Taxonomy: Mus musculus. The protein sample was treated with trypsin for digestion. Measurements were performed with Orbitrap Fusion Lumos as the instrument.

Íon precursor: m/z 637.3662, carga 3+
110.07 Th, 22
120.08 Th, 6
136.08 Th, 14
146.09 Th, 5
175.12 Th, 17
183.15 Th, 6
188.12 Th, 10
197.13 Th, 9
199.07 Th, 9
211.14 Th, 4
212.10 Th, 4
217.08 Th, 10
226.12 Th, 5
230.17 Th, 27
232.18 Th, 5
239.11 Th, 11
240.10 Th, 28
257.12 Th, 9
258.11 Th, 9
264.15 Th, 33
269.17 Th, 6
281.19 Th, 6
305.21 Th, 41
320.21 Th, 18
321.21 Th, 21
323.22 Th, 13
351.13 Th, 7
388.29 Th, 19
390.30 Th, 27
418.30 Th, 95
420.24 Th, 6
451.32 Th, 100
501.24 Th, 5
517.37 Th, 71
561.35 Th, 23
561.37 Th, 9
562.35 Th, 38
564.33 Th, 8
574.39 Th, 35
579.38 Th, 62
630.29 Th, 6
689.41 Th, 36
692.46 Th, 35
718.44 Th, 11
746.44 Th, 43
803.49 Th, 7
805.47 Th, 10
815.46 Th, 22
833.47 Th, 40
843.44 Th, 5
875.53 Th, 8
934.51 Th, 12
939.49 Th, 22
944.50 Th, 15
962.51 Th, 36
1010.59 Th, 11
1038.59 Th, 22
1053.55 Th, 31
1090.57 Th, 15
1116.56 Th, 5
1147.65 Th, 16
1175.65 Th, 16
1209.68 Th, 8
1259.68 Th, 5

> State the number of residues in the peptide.
Its length is 12 residues.

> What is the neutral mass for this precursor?
That works out to 1909.077 Da: (m/z − 1.00728) × 3.

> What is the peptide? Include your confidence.
(+304.21)-IVGN(+0.98)GSEQQLQK(+304.21)
Estimated confidence: 0.99

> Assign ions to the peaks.
199.07 is internal SE-H2O, 217.08 is internal SE, 240.10 is internal EQ-H2O, 257.12 is internal QQ, 258.11 is internal EQ, 305.21 is whole tag, 390.30 is a1+, 418.30 is b1+, 451.32 is y1+, 517.37 is b2+, 561.37 is y2-H2O+, 562.35 is y2-NH3+, 574.39 is b3+, 579.38 is y2+, 689.41 is b4+, 692.46 is y3+, 718.44 is a5+, 746.44 is b5+, 803.49 is y4-NH3+, 805.47 is a6+, 815.46 is b6-H2O+, 833.47 is b6+, 934.51 is a7+, 944.50 is b7-H2O+, 962.51 is b7+, 1090.57 is b8+